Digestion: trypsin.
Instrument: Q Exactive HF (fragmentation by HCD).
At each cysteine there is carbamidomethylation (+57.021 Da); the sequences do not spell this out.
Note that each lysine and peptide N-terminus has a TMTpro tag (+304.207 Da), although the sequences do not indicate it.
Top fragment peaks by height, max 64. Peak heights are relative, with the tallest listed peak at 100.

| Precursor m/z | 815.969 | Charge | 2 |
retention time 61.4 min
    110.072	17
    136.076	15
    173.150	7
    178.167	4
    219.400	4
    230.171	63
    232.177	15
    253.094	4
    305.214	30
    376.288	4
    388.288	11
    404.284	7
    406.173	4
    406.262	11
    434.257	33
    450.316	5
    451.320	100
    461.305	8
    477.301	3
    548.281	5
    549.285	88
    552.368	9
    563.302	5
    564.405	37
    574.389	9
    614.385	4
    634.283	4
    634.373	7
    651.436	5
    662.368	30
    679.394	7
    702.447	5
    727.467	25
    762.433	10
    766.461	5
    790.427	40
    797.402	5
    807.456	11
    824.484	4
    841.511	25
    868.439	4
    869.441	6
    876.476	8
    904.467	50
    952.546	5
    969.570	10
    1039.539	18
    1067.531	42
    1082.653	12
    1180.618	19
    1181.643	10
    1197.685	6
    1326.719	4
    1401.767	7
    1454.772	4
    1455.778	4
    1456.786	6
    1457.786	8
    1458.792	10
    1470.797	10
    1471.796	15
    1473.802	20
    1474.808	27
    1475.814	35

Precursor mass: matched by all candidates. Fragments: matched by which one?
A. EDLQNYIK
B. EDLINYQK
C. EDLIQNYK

Best fit: A
b and y ions that find a matching peak: 14 for A, 8 for B and 9 for C.

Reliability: almost certain, 99%
Explained peaks: 136.076 [Y immonium] | 305.214 [whole tag] | 406.173 [int(QNY)] | 406.262 [a_1] | 434.257 [b_1] | 451.320 [y_1] | 549.285 [b_2] | 564.405 [y_2] | 634.373 [a_3] | 662.368 [b_3] | 727.467 [y_3] | 762.433 [a_4] | 790.427 [b_4] | 807.456 [precursor-NH3^2] | 824.484 [y_4-NH3] | 841.511 [y_4] | 876.476 [a_5] | 904.467 [b_5] | 952.546 [y_5-NH3] | 969.570 [y_5] | 1039.539 [a_6] | 1067.531 [b_6] | 1082.653 [y_6] | 1180.618 [b_7] | 1197.685 [y_7]
Probably mixed in: VGIQWDDGSDYHDVTK (3+, m/z 815.09): 461.305 [b_2] | 552.368 [y_2] | 574.389 [b_3] | 651.436 [y_3] | 702.447 [b_4] | 766.461 [y_4]